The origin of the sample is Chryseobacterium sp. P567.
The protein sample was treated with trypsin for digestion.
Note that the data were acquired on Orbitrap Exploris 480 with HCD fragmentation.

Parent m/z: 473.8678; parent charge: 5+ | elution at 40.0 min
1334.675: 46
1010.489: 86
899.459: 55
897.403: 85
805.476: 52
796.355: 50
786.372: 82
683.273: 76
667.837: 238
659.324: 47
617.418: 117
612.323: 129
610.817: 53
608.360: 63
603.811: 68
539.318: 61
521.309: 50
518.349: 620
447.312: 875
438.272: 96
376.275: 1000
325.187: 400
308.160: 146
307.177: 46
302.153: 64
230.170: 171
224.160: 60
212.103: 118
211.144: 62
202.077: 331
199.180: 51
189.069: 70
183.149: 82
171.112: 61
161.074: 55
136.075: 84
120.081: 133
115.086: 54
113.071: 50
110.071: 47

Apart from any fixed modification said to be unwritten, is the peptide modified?
Yes. To report: a TMT 6/10/11-plex tag on K20.

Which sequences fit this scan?
NPIITLTSHDNQLLGMVAAK[+229.1629] (confidence 0.99)

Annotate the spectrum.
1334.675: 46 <b12>
1010.489: 86 <unassigned>
899.459: 55 <unassigned>
897.403: 85 <unassigned>
805.476: 52 <y6>
796.355: 50 <unassigned>
786.372: 82 <unassigned>
683.273: 76 <unassigned>
667.837: 238 <b12++>
659.324: 47 <b12-NH3++>
617.418: 117 <y4>
612.323: 129 <unassigned>
610.817: 53 <unassigned>
608.360: 63 <unassigned>
603.811: 68 <b11++>
539.318: 61 <b5>
521.309: 50 <b5-H2O>
518.349: 620 <y3>
447.312: 875 <y2>
438.272: 96 <b4>
376.275: 1000 <y1>
325.187: 400 <b3>
308.160: 146 <b3-NH3>
307.177: 46 <b3-H2O>
302.153: 64 <LGM internal>
230.170: 171 <tag ion>
224.160: 60 <y2++>
212.103: 118 <b2>
211.144: 62 <PI internal>
202.077: 331 <unassigned>
199.180: 51 <unassigned>
189.069: 70 <GM internal>
183.149: 82 <PI-CO internal>
171.112: 61 <LG internal>
161.074: 55 <GM-CO internal>
136.075: 84 <unassigned>
120.081: 133 <unassigned>
115.086: 54 <unassigned>
113.071: 50 <unassigned>
110.071: 47 <imm. H>